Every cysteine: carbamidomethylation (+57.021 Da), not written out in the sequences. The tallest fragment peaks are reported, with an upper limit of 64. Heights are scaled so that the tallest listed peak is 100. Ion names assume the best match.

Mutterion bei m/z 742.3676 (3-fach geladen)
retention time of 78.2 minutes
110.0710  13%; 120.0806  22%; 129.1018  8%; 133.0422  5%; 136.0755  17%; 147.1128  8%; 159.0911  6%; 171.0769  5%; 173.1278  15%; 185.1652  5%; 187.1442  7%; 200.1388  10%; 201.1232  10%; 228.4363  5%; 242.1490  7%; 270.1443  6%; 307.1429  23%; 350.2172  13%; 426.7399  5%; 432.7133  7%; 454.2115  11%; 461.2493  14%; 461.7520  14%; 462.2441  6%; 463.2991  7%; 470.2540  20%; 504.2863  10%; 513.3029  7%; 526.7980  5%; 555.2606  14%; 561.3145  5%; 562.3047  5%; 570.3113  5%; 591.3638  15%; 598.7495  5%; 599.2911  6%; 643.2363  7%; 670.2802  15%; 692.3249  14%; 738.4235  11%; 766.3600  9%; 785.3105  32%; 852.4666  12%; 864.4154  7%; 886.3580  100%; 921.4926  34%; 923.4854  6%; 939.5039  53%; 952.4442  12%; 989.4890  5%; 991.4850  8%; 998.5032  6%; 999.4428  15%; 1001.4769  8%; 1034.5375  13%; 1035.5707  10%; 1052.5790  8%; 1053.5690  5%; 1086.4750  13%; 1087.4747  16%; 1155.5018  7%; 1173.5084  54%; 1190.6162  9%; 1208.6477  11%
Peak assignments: 110.07: Imm-H; 120.08: Imm-F; 129.10: y1-H2O; 133.04: Imm-C(cam); 147.11: y1; 173.13: int. SI-CO; 185.17: a2; 201.12: int. SI; 242.15: int. LQ; 307.14: y2; 350.22: b3; 426.74: b7(2+); 454.21: y3; 461.25: b8-H2O(2+); 461.75: b8-H2O(2+)+i; 463.30: b4; 470.25: b8(2+); 526.80: b9(2+); 555.26: y4; 561.31: b10-H2O(2+); 570.31: b10(2+); 591.36: b5; 670.28: y5; 738.42: b6; 785.31: y6; 852.47: b7; 886.36: y7; 921.49: b8-H2O; 939.50: b8; 999.44: y8; 1035.57: b9-NH3; 1052.58: b9; 1086.48: y9; 1087.47: y9+i; 1155.50: y10-H2O; 1173.51: y10; 1208.65: b11-H2O
Suggested sequence: VIHLQFNSISSITDDTFCK (99%)
Molecular formula: C98H153N25O32S | Calculated mass: 2224.0834 Da | Error: -1.1 ppm | Source protein: Mimecan (Ogn, A0ABK0M5J2) | Measured neutral mass: 2224.081 Da | Stretches of unproven order: V1-H3

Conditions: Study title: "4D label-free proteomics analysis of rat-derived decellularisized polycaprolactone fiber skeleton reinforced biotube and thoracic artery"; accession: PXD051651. The specimen is from Rattus norvegicus. Sample conditions: material: decellularized polycaprolactone fiber reinforced biotube. Digestion enzyme: trypsin. These are HCD spectra acquired on Orbitrap Fusion.